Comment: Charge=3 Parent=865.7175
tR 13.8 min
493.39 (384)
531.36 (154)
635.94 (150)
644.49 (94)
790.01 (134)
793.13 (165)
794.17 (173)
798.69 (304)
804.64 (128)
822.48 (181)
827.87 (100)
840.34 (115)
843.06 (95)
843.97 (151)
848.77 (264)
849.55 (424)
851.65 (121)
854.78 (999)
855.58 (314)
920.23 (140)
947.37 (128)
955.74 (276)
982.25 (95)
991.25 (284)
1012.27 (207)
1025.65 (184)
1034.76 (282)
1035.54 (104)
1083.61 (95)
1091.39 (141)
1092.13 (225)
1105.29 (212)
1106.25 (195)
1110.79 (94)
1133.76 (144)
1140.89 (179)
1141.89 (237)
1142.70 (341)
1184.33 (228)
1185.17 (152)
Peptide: NNSAGELAHDSNDLGN(deam)GENEQRPR
Posterior probability: 0.80
Competing matches: none close
Precursor neutral mass: 2594.131 Da
Annotation: 493.39 y8²⁺; 635.94 y11²⁺; 790.01 y22³⁺; 794.17 y14²⁺; 827.87 y23³⁺; 851.65 y15²⁺; 920.23 y16²⁺; 955.74 y17²⁺ or b19²⁺; 1012.27 y18²⁺; 1105.29 y20²⁺; 1140.89 y21²⁺; 1184.33 y22²⁺

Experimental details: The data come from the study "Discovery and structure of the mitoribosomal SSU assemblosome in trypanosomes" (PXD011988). The biological source of the sample is Trypanosoma brucei brucei TREU927. Conditions of this sample: strain: TREU927; material: affinity-purified mitoribosomal small subunit assembly intermediate. Proteins were digested with trypsin. The mass spectrometer used for acquisition was LTQ Orbitrap Elite. Fragments were measured at unit resolution, so match them within 0.5 m/z.